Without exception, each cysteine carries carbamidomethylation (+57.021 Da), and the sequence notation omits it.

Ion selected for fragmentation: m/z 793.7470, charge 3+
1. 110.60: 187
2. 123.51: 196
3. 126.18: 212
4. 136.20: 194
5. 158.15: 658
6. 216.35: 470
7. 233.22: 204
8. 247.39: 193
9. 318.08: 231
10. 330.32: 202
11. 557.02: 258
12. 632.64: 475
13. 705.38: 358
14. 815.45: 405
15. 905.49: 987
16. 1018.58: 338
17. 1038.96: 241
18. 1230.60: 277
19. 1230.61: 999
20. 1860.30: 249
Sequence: IFYHPETTQLMILSASEATVK, 60% or something unlisted, 40%
Peak annotations: 705.38 y7; 905.49 y9; 1018.58 y10; 1230.61 b10

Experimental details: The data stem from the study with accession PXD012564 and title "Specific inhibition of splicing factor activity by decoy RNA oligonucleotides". The sample was sourced from Homo sapiens. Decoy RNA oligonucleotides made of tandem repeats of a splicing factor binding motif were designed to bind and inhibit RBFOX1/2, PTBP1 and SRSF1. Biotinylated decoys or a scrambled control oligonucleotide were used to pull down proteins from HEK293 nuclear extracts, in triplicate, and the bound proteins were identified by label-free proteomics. Sample conditions: strain: HEK293; material: nuclear extract; extract: biotinylated RNA oligonucleotide pull-down. The protein sample was treated with trypsin for digestion. The experiment used Q Exactive as its mass spectrometer. Charge deconvolution was applied to those fragments whose charge was readable.